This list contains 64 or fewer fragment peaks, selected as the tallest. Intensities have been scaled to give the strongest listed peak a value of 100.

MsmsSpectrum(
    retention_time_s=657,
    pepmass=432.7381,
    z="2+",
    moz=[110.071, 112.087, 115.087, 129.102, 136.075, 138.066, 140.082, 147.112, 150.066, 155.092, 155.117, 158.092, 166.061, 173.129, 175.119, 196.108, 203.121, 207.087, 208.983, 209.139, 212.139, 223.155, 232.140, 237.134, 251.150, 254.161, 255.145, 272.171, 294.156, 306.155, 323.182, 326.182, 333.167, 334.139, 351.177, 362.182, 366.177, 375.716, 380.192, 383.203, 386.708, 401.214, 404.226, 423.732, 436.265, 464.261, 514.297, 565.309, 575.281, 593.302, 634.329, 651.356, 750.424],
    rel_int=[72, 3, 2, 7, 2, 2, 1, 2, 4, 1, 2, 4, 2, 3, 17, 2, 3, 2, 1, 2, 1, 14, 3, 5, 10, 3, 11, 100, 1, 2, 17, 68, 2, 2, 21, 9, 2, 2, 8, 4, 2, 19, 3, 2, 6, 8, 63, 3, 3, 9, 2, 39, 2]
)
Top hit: GGVHIEPR [0.99]
Modified residues: none | Molecular formula: C37H61N13O11 | Error: +0.3 ppm | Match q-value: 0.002 | Protein match: NADH dehydrogenase [ubiquinone] 1 beta subcomplex subunit 2, mitochondrial (NDUFB2, O95178) | Neutral mass: 863.462 Da | Peptide ends: one end was not made by the enzyme
Labelled peaks: 110.071 (imm(H)), 112.087 (imm(R-NH3)), 158.092 (y1-NH3), 175.119 (y1), 196.108 (b3-H2O), 209.139 (int VH-CO), 223.155 (int HI-CO), 237.134 (int VH), 251.150 (int HI), 254.161 (y2-H2O), 255.145 (y2-NH3), 272.171 (y2), 294.156 (int GVH), 323.182 (a4), 326.182 (y5++), 333.167 (b4-H2O), 351.177 (b4), 362.182 (int HIE-H2O), 375.716 (y6++), 380.192 (int HIE), 383.203 (y3-H2O), 401.214 (y3), 404.226 (y7++), 423.732 (precursor-H2O++), 436.265 (a5), 464.261 (b5), 514.297 (y4), 565.309 (a6), 593.302 (b6), 634.329 (y5-NH3), 651.356 (y5), 750.424 (y6)

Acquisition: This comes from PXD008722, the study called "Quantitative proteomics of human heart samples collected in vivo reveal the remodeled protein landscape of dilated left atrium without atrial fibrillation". organism=Homo sapiens. Recorded for this sample: material: right atrium biopsy; clinical group: mitral valve regurgitation; fraction: 2. Digestion enzyme: trypsin. Run on Q Exactive, fragmented with HCD.